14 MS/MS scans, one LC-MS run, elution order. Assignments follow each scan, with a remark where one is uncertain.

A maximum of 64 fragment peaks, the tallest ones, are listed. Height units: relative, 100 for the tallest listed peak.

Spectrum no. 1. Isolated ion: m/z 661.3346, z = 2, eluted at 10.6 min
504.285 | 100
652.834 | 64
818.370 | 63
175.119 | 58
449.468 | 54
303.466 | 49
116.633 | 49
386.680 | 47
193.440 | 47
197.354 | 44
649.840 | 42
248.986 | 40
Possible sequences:
- GRGYTPADSNKR (60%)
Assigned peaks: 175.119 = y1; 504.285 = y4; 818.370 = b8

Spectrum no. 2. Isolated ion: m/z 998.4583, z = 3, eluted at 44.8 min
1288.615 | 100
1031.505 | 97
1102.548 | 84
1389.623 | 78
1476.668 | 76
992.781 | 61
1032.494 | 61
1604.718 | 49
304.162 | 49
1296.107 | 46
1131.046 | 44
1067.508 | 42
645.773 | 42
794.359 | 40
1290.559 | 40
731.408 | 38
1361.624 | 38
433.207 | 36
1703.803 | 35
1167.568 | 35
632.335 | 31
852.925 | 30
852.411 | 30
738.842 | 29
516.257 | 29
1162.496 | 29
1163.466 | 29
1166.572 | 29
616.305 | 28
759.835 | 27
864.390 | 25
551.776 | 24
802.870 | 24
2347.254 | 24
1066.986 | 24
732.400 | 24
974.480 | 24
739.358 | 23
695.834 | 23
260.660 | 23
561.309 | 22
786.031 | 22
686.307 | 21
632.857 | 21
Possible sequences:
- GSEESGDAKTEAQVQSTGEAGQDVAKEER (99%)
Mods: none | Mass error: +1.2 ppm | Intensity explained: 76% | Cleavages seen: 19 of 28 | From protein: Dihydrolipoamide acetyltransferase component of pyruvate dehydrogenase complex (BATR1942_05070, A0ABM5LW19) | Species: Bacillus atrophaeus
Assigned peaks: 304.162 = y2; 433.207 = y3; 516.257 = y9^2; 551.776 = y10^2; 561.309 = y4; 616.305 = y11^2; 632.335 = y5; 645.773 = b13^2; 686.307 = b14-H2O^2; 731.408 = y6; 738.842 = y14^2; 794.359 = y15-NH3^2; 802.870 = b16^2; 852.411 = y16^2; 974.480 = y8; 992.781 = parent-NH3^3; 1031.505 = y9; 1066.986 = y20^2; 1102.548 = y10; 1131.046 = y21^2; 1162.496 = b12; 1166.572 = y22^2; 1288.615 = y12; 1290.559 = b13; 1296.107 = y25^2; 1361.624 = a14; 1389.623 = b14; 1476.668 = y14; 1604.718 = b16; 1703.803 = y16

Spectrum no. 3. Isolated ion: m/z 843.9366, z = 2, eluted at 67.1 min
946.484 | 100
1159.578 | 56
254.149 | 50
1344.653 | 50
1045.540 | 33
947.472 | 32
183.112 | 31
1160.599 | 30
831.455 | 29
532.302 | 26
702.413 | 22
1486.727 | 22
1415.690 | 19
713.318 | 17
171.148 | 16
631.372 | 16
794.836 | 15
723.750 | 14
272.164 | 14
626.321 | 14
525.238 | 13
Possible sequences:
- VTAAGQNVDEAVQSGLK (99%)
Mods: none | Mass error: +0.1 ppm | Intensity explained: 76% | Cleavages seen: 10 of 16 | From protein: RNA-binding protein KhpB (khpB, A0ABM5M374) | Species: Bacillus atrophaeus
Assigned peaks: 183.112 = b2-H2O; 254.149 = b3-H2O; 272.164 = b3; 532.302 = y5; 631.372 = y6; 702.413 = y7; 831.455 = y8; 946.484 = y9; 1045.540 = y10; 1159.578 = y11; 1344.653 = y13; 1415.690 = y14; 1486.727 = y15

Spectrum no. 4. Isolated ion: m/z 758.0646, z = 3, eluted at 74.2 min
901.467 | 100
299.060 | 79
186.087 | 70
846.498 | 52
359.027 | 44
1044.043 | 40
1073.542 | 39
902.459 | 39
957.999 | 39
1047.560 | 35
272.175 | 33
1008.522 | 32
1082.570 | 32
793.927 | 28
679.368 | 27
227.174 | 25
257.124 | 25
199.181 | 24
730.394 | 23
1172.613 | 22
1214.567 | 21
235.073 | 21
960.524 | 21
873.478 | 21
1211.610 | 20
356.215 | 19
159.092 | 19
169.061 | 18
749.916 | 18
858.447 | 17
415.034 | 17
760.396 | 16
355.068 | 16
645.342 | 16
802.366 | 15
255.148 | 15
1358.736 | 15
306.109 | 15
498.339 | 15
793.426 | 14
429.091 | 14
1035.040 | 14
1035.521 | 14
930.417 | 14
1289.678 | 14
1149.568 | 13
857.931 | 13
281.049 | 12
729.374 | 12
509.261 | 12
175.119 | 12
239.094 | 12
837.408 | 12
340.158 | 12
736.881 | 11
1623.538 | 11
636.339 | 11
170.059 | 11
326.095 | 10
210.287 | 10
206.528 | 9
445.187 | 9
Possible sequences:
- GQATISEIDGKVAEINEVRDK (99%)
Mods: none | Mass error: +0.6 ppm | Intensity explained: 38% | Cleavages seen: 12 of 20 | From protein: DNA-directed RNA polymerase subunit beta' (rpoC, A0ABM5M3F4) | Species: Bacillus atrophaeus
Assigned peaks: 169.061 = b2-NH3; 186.087 = b2; 257.124 = b3; 340.158 = b4-H2O; 445.187 = int(SEID); 679.368 = y12^2; 736.881 = y13^2; 760.396 = y6; 793.426 = y14^2; 857.931 = y15^2; 873.478 = y7; 901.467 = y16^2; 957.999 = y17^2; 1008.522 = y18^2; 1035.040 = y19-H2O^2; 1035.521 = y19-NH3^2; 1044.043 = y19^2; 1073.542 = y9; 1172.613 = y10

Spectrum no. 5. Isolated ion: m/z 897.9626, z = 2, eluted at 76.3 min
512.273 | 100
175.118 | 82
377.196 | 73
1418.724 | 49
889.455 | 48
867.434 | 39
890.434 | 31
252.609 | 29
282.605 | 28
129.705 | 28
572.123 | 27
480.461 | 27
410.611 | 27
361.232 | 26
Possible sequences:
- SIQTAVGDRYVVEAMR (90%)
Mods: none | Mass error: +0.7 ppm | Intensity explained: 63% | Cleavages seen: 4 of 15 | From protein: Phosphoglucosamine mutase (glmM, A0ABN3ZIP0) | Species: Bacillus atrophaeus
Assigned peaks: 175.118 = y1; 377.196 = y3; 512.273 = y8^2; 867.434 = y7; 889.455 = parent-NH3^2; 1418.724 = b13

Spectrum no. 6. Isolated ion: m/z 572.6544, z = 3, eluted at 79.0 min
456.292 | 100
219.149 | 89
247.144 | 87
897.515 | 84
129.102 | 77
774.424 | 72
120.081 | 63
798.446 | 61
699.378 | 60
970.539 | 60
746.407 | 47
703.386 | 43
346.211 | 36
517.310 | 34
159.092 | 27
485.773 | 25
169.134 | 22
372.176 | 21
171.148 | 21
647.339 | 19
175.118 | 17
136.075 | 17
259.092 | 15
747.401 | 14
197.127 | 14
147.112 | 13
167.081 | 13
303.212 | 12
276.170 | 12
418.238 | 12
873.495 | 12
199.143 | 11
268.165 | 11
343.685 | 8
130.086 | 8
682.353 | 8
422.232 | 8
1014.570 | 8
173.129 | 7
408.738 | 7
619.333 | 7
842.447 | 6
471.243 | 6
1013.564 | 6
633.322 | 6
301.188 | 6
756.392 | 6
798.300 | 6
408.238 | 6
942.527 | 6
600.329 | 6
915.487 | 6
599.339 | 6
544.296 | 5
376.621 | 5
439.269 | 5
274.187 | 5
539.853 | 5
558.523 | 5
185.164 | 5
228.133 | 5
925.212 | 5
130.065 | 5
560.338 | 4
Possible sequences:
- FKEEIVPVAWVDRK (99%)
Mods: none | Mass error: +0.4 ppm | Intensity explained: 44% | Cleavages seen: 10 of 13 | From protein: acetyl-CoA C-acetyltransferase (BATR1942_10390, A0ABM5LYN8) | Species: Bacillus atrophaeus
Assigned peaks: 120.081 = imm. F; 129.102 = y1-H2O; 130.086 = y1-NH3; 147.112 = y1; 159.092 = imm. W; 268.165 = int(PVA); 276.170 = b2; 303.212 = y2; 343.685 = y5-NH3^2; 372.176 = int(EEI); 418.238 = y3; 422.232 = b7^2; 471.243 = int(EEIV); 485.773 = y8^2; 517.310 = y4; 600.329 = b10^2; 647.339 = b5; 703.386 = y5; 746.407 = b6; 774.424 = y6; 873.495 = y7; 942.527 = b8; 970.539 = y8; 1013.564 = b9; 1014.570 = b9 iso1

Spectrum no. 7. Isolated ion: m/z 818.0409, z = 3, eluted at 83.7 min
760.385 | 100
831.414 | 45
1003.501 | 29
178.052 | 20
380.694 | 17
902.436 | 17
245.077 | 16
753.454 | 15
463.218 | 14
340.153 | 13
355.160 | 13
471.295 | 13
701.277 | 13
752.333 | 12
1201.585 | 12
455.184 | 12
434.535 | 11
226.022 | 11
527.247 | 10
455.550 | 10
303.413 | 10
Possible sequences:
- EDIDSFVNGGASQETAAPQETASK (60%)
Assigned peaks: 245.077 = b2; 340.153 = b3-H2O; 355.160 = int(PQE); 380.694 = y7^2; 455.184 = b4-H2O; 463.218 = int(IDSF); 527.247 = int(PQETA); 760.385 = y7; 831.414 = y8; 1003.501 = y10

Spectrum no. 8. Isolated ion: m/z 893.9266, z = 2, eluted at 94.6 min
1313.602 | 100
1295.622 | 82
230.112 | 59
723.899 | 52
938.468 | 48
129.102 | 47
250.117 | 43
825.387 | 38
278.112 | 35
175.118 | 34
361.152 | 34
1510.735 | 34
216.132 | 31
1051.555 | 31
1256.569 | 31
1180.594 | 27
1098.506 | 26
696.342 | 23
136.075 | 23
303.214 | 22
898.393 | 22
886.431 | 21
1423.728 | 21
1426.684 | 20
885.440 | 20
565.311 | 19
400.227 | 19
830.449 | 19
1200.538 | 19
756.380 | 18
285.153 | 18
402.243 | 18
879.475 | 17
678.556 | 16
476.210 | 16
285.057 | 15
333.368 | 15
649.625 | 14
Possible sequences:
- TGAMIGGTSLTAMEQYR (90%)
Mods: none | Mass error: -0.2 ppm | Intensity explained: 38% | Cleavages seen: 7 of 16 | From protein: DeoR family transcriptional regulator (BATR1942_04955, A0ABN3Z8P4) | Species: Bacillus atrophaeus
Assigned peaks: 136.075 = imm. Y; 175.118 = y1; 230.112 = b3; 361.152 = b4; 898.393 = y7; 1098.506 = y9; 1256.569 = y11; 1295.622 = y12-H2O; 1313.602 = y12; 1426.684 = y13

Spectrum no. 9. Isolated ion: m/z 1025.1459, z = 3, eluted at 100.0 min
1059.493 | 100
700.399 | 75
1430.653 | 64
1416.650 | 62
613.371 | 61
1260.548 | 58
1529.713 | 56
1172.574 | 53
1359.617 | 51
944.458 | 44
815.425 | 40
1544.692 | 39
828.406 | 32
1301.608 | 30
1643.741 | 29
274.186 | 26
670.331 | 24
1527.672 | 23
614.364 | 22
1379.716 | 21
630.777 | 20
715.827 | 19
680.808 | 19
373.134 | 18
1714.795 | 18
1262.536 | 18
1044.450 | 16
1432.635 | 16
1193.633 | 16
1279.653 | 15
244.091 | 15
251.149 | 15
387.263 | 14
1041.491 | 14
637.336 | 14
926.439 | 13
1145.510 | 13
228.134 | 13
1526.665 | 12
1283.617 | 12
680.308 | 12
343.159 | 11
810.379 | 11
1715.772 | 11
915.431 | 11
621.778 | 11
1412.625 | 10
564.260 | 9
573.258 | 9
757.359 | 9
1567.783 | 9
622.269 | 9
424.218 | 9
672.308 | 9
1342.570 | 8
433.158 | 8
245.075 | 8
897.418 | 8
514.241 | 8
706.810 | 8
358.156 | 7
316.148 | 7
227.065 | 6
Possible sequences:
- HLFTNGSASETDVAVQDEIDEDSPEIVR (99%)
Mods: none | Mass error: -0.0 ppm | Intensity explained: 81% | Cleavages seen: 19 of 27 | From protein: Ribosome hibernation promoting factor (hpf, A0ABM5M1D2) | Species: Bacillus atrophaeus
Assigned peaks: 227.065 = int(DE-H2O); 228.134 = int(VQ); 244.091 = int(QD); 245.075 = int(DE); 251.149 = b2; 274.186 = y2; 316.148 = int(TDV); 343.159 = int(VQD); 373.134 = int(QDE); 433.158 = int(SETD); 564.260 = b11-H2O^2; 573.258 = b11^2; 613.371 = y5; 621.778 = b12-H2O^2; 622.269 = b12-NH3^2; 630.777 = b12^2; 670.331 = b6; 680.308 = b13^2; 680.808 = b13^2 iso1; 700.399 = y6; 715.827 = b14^2; 757.359 = b7; 810.379 = b8-H2O; 815.425 = y7; 828.406 = b8; 897.418 = b9-H2O; 915.431 = b9; 944.458 = y8; 1041.491 = y9-H2O; 1059.493 = y9; 1145.510 = b11; 1172.574 = y10; 1260.548 = b12; 1283.617 = y11-H2O; 1301.608 = y11; 1342.570 = b13-NH3; 1359.617 = b13; 1412.625 = b14-H2O; 1416.650 = y12; 1430.653 = b14; 1527.672 = y13-NH3; 1529.713 = b15; 1544.692 = y13; 1714.795 = y15

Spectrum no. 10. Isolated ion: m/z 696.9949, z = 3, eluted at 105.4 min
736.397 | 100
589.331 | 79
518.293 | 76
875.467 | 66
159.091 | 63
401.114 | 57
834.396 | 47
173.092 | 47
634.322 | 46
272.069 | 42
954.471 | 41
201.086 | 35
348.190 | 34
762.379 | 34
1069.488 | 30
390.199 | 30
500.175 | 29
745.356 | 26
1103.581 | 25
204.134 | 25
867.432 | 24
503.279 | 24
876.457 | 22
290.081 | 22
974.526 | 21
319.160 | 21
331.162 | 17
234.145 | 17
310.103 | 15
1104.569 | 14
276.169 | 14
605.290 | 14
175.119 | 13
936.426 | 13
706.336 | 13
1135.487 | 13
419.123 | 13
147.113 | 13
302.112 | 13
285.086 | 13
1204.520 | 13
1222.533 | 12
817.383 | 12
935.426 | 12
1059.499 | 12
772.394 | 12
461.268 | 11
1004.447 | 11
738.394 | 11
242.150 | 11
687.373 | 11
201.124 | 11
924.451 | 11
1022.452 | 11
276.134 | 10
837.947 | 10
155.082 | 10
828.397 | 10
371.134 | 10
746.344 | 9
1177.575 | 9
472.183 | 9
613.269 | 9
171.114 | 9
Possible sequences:
- AEFKETQWDSMFAGLNSK (99%)
Mods: none | Mass error: +0.3 ppm | Intensity explained: 52% | Cleavages seen: 14 of 17 | From protein: Cystine ABC transporter (Substrate-binding lipoprotein) (BATR1942_20480, A0ABM5M4V6) | Species: Bacillus atrophaeus
Assigned peaks: 147.113 = y1; 159.091 = imm. W; 171.114 = int(GL); 173.092 = a2; 201.086 = b2; 234.145 = y2; 242.150 = int(AGL); 276.134 = int(FAG); 276.169 = int(FK); 302.112 = int(WD); 331.162 = y3-NH3; 348.190 = y3; 461.268 = y4; 518.293 = y5; 589.331 = y6; 605.290 = b5; 706.336 = b6; 736.397 = y7; 817.383 = b7-NH3; 834.396 = b7; 867.432 = y8; 936.426 = y16-NH3^2; 954.471 = y9; 1069.488 = y10; 1135.487 = b9; 1204.520 = b10-H2O; 1222.533 = b10

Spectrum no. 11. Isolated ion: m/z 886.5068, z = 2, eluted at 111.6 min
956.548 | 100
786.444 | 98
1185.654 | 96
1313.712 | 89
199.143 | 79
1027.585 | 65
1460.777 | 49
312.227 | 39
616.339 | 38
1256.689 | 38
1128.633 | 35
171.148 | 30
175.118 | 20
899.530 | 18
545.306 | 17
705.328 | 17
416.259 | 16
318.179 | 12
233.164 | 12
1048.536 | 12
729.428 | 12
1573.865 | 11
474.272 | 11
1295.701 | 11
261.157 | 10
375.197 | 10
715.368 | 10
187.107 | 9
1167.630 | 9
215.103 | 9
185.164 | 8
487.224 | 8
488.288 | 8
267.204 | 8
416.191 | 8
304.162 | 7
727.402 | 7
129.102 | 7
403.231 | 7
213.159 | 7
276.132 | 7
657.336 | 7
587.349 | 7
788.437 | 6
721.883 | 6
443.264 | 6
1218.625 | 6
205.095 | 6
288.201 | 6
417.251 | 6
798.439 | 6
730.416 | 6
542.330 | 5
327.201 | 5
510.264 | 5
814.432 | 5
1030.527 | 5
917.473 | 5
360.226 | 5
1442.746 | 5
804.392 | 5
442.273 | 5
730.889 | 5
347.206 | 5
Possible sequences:
- VVIFGAGTAGIGIAEQLR (99%)
Mods: none | Mass error: -0.1 ppm | Intensity explained: 80% | Cleavages seen: 16 of 17 | From protein: Malate dehydrogenase (BATR1942_12745, A0ABM5M063) | Species: Bacillus atrophaeus
Assigned peaks: 171.148 = a2; 175.118 = y1; 185.164 = int(VI-CO); 199.143 = b2; 205.095 = int(FG); 213.159 = int(VI); 233.164 = int(IF-CO); 261.157 = int(IF); 276.132 = int(FGA); 288.201 = y2; 312.227 = b3; 318.179 = int(IFG); 360.226 = int(VIF); 416.259 = y3; 545.306 = y4; 587.349 = b6; 616.339 = y5; 721.883 = y15-H2O^2; 729.428 = y6; 730.889 = y15^2; 786.444 = y7; 899.530 = y8; 956.548 = y9; 1027.585 = y10; 1128.633 = y11; 1185.654 = y12; 1256.689 = y13; 1295.701 = y14-H2O; 1313.712 = y14; 1460.777 = y15; 1573.865 = y16

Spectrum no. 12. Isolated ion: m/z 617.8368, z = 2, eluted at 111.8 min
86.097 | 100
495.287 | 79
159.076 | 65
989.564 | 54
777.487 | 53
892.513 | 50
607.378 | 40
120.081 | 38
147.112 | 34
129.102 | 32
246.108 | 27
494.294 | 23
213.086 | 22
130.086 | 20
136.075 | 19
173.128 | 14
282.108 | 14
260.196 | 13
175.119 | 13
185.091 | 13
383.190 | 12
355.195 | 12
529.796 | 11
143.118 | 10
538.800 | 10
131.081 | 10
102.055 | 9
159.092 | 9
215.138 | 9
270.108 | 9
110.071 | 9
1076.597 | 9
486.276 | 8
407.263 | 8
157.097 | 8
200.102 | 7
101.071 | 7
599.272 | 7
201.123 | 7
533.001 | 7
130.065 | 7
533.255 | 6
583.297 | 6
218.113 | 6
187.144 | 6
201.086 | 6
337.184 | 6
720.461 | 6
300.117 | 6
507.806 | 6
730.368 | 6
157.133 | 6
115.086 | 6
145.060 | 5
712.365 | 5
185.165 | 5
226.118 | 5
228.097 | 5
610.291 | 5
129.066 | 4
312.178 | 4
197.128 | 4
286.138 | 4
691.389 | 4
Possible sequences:
- TGSPDGILSFLK (99%)
Mods: none | Mass error: -1.2 ppm | Intensity explained: 79% | Cleavages seen: 10 of 11 | From protein: Glycosyltransferase (BATR1942_00380, A0ABM5LTE0) | Species: Bacillus atrophaeus
Assigned peaks: 86.097 = imm. L/I; 120.081 = imm. F; 129.102 = y1-H2O; 130.086 = y1-NH3; 131.081 = a2; 145.060 = int(GS); 147.112 = y1; 157.097 = int(SP-CO); 159.076 = b2; 173.128 = int(LS-CO); 185.091 = int(SP); 201.123 = int(LS); 213.086 = int(PD); 218.113 = a3; 228.097 = b3-H2O; 246.108 = b3; 260.196 = y2; 270.108 = int(PDG); 282.108 = int(SPD-H2O); 286.138 = int(DGI); 300.117 = int(SPD); 383.190 = int(PDGI); 407.263 = y3; 486.276 = y9-H2O^2; 494.294 = y4; 495.287 = y9^2; 529.796 = y10-H2O^2; 538.800 = y10^2; 607.378 = y5; 610.291 = b7-H2O; 720.461 = y6; 777.487 = y7; 892.513 = y8; 989.564 = y9; 1076.597 = y10

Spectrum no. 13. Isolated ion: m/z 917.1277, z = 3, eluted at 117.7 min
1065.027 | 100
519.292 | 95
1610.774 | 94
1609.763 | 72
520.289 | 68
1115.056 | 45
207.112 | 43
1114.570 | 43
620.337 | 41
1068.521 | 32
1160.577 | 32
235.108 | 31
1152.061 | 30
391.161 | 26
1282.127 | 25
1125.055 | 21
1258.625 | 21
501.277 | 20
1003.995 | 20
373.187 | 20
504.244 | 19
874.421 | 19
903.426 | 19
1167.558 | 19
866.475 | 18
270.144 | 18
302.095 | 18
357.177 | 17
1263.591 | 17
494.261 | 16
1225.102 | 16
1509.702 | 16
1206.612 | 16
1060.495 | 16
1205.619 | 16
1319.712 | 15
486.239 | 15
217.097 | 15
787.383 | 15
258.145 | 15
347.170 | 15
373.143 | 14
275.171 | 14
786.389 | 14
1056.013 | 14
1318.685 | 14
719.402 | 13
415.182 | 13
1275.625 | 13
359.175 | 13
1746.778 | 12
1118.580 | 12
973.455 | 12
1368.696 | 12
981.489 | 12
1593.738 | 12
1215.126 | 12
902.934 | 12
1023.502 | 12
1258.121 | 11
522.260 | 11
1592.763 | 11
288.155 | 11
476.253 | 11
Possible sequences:
- FSSSIVPLATHPDVMWDFVTPFQK (90%)
Mods: none | Mass error: -0.3 ppm | Intensity explained: 59% | Cleavages seen: 10 of 23 | From protein: UV DNA damage endonuclease (uvsE, A0ABM5M215) | Species: Bacillus atrophaeus
Assigned peaks: 207.112 = a2; 217.097 = b2-H2O; 235.108 = b2; 258.145 = y2-NH3; 270.144 = int(SSI-H2O); 275.171 = y2; 288.155 = int(SSI); 373.187 = int(PFQ); 391.161 = b4-H2O; 494.261 = a5; 501.277 = y4-H2O; 504.244 = b5-H2O; 519.292 = y4; 520.289 = int(PLATH); 522.260 = b5; 620.337 = y5; 719.402 = y6; 866.475 = y7; 981.489 = y8; 1056.013 = y18-H2O^2; 1065.027 = y18^2; 1114.570 = y19^2; 1205.619 = y21-H2O^2; 1258.121 = y22^2; 1258.625 = y22^2 iso1; 1592.763 = y13-NH3; 1609.763 = y13; 1610.774 = y13 iso1

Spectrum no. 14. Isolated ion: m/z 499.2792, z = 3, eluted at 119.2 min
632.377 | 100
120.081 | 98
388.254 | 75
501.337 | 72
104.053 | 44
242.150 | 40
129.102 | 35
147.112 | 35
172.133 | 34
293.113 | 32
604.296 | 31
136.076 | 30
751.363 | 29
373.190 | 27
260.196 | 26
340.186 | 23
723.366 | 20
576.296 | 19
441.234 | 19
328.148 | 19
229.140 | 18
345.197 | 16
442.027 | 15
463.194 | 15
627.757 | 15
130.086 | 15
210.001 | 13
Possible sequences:
- TPELYFIMLGAIK (99%)
Mods: none | Mass error: +0.1 ppm | Intensity explained: 83% | Cleavages seen: 9 of 12 | From protein: acetate--CoA ligase (BATR1942_12650, A0ABM5M020) | Species: Bacillus atrophaeus
Assigned peaks: 104.053 = imm. M; 120.081 = imm. F; 129.102 = y1-H2O; 130.086 = y1-NH3; 136.076 = imm. Y; 147.112 = y1; 242.150 = int(LGA); 260.196 = y2; 328.148 = b3; 340.186 = int(PEL); 373.190 = int(MLGA); 388.254 = y4; 441.234 = b4; 501.337 = y5; 576.296 = a5; 604.296 = b5; 632.377 = y6; 723.366 = a6; 751.363 = b6

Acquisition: The specimen is from Bacillus atrophaeus ATCC 9372. Sample conditions: strain: ATCC 9372; material: spores; extract: SDS-PAGE single band, trypsin digest. Enzyme used for proteolysis: trypsin. Instrument: Q Exactive HF.